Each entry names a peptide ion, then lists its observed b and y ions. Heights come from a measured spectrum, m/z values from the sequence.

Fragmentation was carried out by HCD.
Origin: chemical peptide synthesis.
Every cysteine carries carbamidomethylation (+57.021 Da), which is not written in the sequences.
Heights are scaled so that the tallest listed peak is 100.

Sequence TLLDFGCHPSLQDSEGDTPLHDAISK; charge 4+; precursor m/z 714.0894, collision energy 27
147.113 2.7 <y1>, 215.139 60.0 <b2>, 234.145 8.0 <y2>, 328.223 5.3 <b3>,
335.680 1.3 <y6^2>, 347.229 1.3 <y3>, 418.266 4.0 <y4>, 440.748 10.7 <y8^2>,
443.250 4.0 <b4>, 491.272 16.0 <y9^2>, 533.293 4.0 <y5>, 548.785 1.3 <y10^2>,
577.296 6.7 <y11^2>, 637.309 2.7 <y18^3>, 641.817 2.7 <y12^2>, 670.352 4.0 <y6>,
682.996 2.7 <y19^3>, 685.333 6.7 <y13^2>, 736.339 2.7 <y20^3>, 742.847 4.0 <y14^2>,
755.346 12.0 <y21^3>, 804.369 28.0 <y22^3>, 806.876 1.3 <y15^2>, 807.371 1.3 <b7>,
842.712 45.3 <y23^3>, 863.418 1.3 <y16^2>, 880.406 100.0 <y24^3>, 918.101 2.7 <y25^3>,
955.461 12.0 <y18^2>, 981.536 2.7 <y9>, 1023.990 2.7 <y19^2>, 1096.563 1.3 <y10>,
1153.585 5.3 <y11>

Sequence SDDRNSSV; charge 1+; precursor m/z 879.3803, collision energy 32
474.194 10.0 <b4>, 562.294 30.0 <y5>, 588.237 5.0 <b5>, 677.321 100.0 <y6>,
762.301 6.0 <b7>

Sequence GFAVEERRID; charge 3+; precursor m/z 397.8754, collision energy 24
205.097 5.0 <b2>, 280.169 2.0 <y4^2>, 344.690 4.0 <y5^2>, 409.212 2.0 <y6^2>,
458.746 15.0 <y7^2>, 494.265 100.0 <y8^2>, 567.799 1.0 <y9^2>

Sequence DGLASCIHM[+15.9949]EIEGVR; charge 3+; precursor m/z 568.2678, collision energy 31
173.056 7.0 <b2>, 175.119 6.0 <y1>, 286.140 23.0 <b3>, 331.209 8.0 <y3>,
357.177 4.0 <b4>, 460.251 7.0 <y4>, 493.740 19.0 <y8^2>, 550.282 9.0 <y9^2>,
573.336 7.0 <y5>, 630.297 14.0 <y10^2>, 673.813 66.0 <y11^2>, 702.378 9.0 <y6>,
709.332 100.0 <y12^2>, 765.874 5.0 <y13^2>, 794.385 1.0 <y14^2>, 849.413 13.0 <y7>,
986.472 14.0 <y8>, 1099.556 3.0 <y9>

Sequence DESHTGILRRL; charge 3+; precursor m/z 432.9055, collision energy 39
132.102 43.0 <y1>, 235.088 2.0 <b4^2>, 245.077 30.0 <b2>, 288.203 10.0 <y2>,
364.250 24.0 <y6^2>, 414.774 100.0 <y7^2>, 483.304 32.0 <y8^2>, 526.820 86.0 <y9^2>,
591.341 18.0 <y10^2>, 727.494 6.0 <y6>, 828.541 8.0 <y7>

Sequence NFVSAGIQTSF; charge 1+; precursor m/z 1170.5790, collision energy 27
166.086 6.0 <y1>, 253.118 10.0 <y2>, 262.119 51.0 <b2>, 354.166 11.0 <y3>,
361.187 77.0 <b3>, 448.219 21.0 <b4>, 482.225 51.0 <y4>, 519.256 15.0 <b5>,
576.278 100.0 <b6>, 595.309 9.0 <y5>, 652.330 11.0 <y6>, 689.362 71.0 <b7>,
723.367 23.0 <y7>, 810.399 33.0 <y8>, 817.420 27.0 <b8>, 909.468 10.0 <y9>,
918.468 23.0 <b9>, 1005.500 7.0 <b10>, 1056.536 2.0 <y10>

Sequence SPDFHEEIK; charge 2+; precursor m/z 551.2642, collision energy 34
147.113 85.0 <y1>, 185.092 47.0 <b2>, 260.197 65.0 <y2>, 300.119 57.0 <b3>,
328.174 13.0 <y5^2>, 357.148 4.0 <b6^2>, 389.239 13.0 <y3>, 401.708 21.0 <y6^2>,
421.669 8.0 <b7^2>, 447.187 6.0 <b4>, 459.222 21.0 <y7^2>, 507.748 100.0 <y8^2>,
518.282 39.0 <y4>, 584.246 13.0 <b5>, 655.341 59.0 <y5>, 713.289 23.0 <b6>,
802.409 54.0 <y6>, 842.332 48.0 <b7>, 917.436 78.0 <y7>, 955.416 8.0 <b8>,
1014.489 9.0 <y8>

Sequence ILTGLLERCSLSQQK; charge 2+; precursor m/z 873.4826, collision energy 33
147.113 61.0 <y1>, 227.175 70.0 <b2>, 275.171 54.0 <y2>, 328.223 9.0 <b3>,
385.245 32.0 <b4>, 403.230 10.0 <y3>, 490.262 62.0 <y4>, 498.329 27.0 <b5>,
572.313 9.0 <b10^2>, 603.346 13.0 <y5>, 628.855 12.0 <b11^2>, 681.364 8.0 <y11^2>,
690.378 15.0 <y6>, 709.875 25.0 <y12^2>, 760.398 100.0 <y13^2>, 800.430 10.0 <b14^2>,
816.941 67.0 <y14^2>, 850.409 15.0 <y7>, 896.556 16.0 <b8>, 1006.510 19.0 <y8>,
1056.587 9.0 <b9>, 1135.552 44.0 <y9>, 1143.619 36.0 <b10>, 1248.636 47.0 <y10>,
1256.703 73.0 <b11>, 1343.735 54.0 <b12>, 1361.721 20.0 <y11>, 1418.742 27.0 <y12>,
1471.794 79.0 <b13>, 1519.790 55.0 <y13>, 1599.852 26.0 <b14>

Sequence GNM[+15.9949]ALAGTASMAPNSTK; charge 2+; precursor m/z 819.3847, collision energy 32
172.072 9.5 <b2>, 319.107 33.3 <b3>, 335.193 4.8 <y3>, 390.144 19.0 <b4>,
503.228 9.5 <b5>, 546.288 100.0 <y5>, 617.325 28.6 <y6>, 748.366 9.5 <y7>,
835.398 19.0 <y8>, 906.435 19.0 <y9>, 1007.483 9.5 <y10>, 1064.504 52.4 <y11>,
1135.541 52.4 <y12>, 1248.625 14.3 <y13>, 1319.662 4.8 <y14>

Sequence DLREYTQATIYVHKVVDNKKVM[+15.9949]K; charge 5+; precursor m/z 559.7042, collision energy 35
147.113 47.0 <y1>, 229.118 17.0 <b2>, 261.159 5.0 <y4^2>, 294.148 28.0 <y2>,
325.207 9.0 <y5^2>, 339.166 7.0 <b5^2>, 382.228 44.0 <y6^2>, 385.219 24.0 <b3>,
389.690 33.0 <b6^2>, 393.217 20.0 <y3>, 447.927 24.0 <y11^3>, 480.950 12.0 <y12^3>,
489.276 9.0 <y8^2>, 514.262 61.0 <b4>, 521.312 27.0 <y4>, 535.304 39.0 <y13^3>,
538.810 16.0 <y9^2>, 572.999 23.0 <y14^3>, 602.858 21.0 <y10^2>, 606.682 32.0 <y15^3>,
630.361 17.0 <y16^3>, 671.387 69.0 <y11^2>, 677.325 100.0 <b5>, 720.921 39.0 <y12^2>,
763.449 13.0 <y6>, 778.373 46.0 <b6>, 802.453 84.0 <y13^2>, 858.995 21.0 <y14^2>,
878.476 18.0 <y7>, 906.432 25.0 <b7>, 909.519 11.0 <y15^2>, 977.545 15.0 <y8>,
1076.613 16.0 <y9>, 1204.708 7.0 <y10>